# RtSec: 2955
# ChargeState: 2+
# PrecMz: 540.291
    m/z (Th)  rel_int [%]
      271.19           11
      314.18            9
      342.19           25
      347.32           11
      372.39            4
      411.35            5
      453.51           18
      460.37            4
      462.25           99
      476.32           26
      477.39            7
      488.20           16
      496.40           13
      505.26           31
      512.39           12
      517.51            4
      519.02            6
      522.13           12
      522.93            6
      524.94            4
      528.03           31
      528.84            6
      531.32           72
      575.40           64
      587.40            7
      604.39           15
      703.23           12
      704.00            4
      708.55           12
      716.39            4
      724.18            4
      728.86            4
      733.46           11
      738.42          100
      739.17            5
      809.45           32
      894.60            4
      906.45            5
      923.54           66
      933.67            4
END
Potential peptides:
1) GVNAYVETVK (99%)
PTMs: none
Chemical formula: C48H78N12O16
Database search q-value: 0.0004
Source protein: Aminotransferase, class V (NWMN_1616, A0A0H3K8Z8)
Position in protein: 251-260
Measured neutral mass: 1078.567 Da
Residues whose order the peaks leave open: G1-V2, T8-K10
Assignments: y6 (738.42); y8^2+ (462.25); precursor-18^2+ (531.32); y8 (923.54); y5 (575.40); y7 (809.45); b5 (505.26); y4 (476.32); b4 (342.19); y8-18^2+ (453.51); b5-17 (488.20); b6 (604.39); b3 (271.19); y3 (347.32); b7 (733.46); a4 (314.18); b6-17 (587.40); y8-17 (906.45); b7-17 (716.39)

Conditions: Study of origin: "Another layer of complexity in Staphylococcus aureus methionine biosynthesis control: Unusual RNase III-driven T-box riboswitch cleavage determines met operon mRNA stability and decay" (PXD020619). Species of origin: Staphylococcus aureus subsp. aureus str. Newman. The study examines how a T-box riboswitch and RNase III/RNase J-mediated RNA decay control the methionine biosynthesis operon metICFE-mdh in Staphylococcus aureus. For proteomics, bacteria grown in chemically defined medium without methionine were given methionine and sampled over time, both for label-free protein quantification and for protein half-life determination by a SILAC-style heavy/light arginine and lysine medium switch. The protease used was trypsin. Fragmentation method: CID. Fragment m/z values are accurate only to about 0.5.